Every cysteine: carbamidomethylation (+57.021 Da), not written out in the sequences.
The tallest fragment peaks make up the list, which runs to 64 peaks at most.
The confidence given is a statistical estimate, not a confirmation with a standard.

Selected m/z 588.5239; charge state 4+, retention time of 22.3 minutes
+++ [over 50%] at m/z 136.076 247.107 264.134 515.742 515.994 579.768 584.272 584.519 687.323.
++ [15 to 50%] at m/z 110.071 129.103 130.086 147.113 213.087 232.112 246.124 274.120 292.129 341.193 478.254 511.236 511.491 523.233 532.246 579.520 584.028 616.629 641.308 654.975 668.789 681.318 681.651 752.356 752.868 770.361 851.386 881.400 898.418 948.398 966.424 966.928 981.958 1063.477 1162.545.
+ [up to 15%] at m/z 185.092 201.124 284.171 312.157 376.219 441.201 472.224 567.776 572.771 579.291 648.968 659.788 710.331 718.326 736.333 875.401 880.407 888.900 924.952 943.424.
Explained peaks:
| m/z | ion |
|---|---|
| 147.113 | y1+ +K |
| 284.171 | y2+ +H |
| 341.193 | y3+ +G |
| 478.254 | y4+ +H |
| 770.361 | y6+ +EY |
| 898.418 | y7+ +Q |
| 616.629 | y15+++ |
| 981.958 | y16++ +D |
| 654.975 | y16+++ |
| 687.323 | y17+++ +P |
| 515.742 | y17++++ |
| 292.129 | b2+ +QY |
| 129.103 | y1-H2O+ |
| 130.086 | y1-NH3+ |
| 752.356 | y6-H2O+ |
| 880.407 | y7-H2O+ |
| 881.400 | y7-NH3+ |
| 441.201 | y7-NH3++ |
| 274.120 | b2-H2O+ |
| 668.789 | b11-H2O++ |
| 718.326 | b12-H2O++ |
| 264.134 | a2+ |
| 584.028 | prec-H2O++++ |
| 584.272 | prec-NH3++++ |
| 185.092 | int. PD-CO |
| 213.087 | int. PD |
| 312.157 | int. PDV |
| 110.071 | immonium H |
| 136.076 | immonium Y |
| 515.994 | y17++++ M+1 |
| 584.519 | prec-NH3++++ M+1 |
Shortlist:
- QYPDVYRDETSVQEYHGHK | 0.99
Modified residues: none
Elemental formula: C103H147N29O35
Error: +2.1 ppm
Explained intensity: 60%
Bond coverage: 9 of 18
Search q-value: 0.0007
Source protein: Prolyl endopeptidase (Prep, Q9QUR6)
Location: 5-23
Protein's organism: Mus musculus
Measured neutral mass: 2350.066 Da

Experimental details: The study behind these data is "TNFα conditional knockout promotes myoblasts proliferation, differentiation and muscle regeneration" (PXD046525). Source species: Mus musculus. Conditions of this sample: material: primary myoblasts; genotype: floxed control (Tnf flox); time: 2 days differentiation; extract: cytoplasmic protein fraction. The digesting enzyme was trypsin. Spectra from Orbitrap Exploris 480, fragmentation method HCD.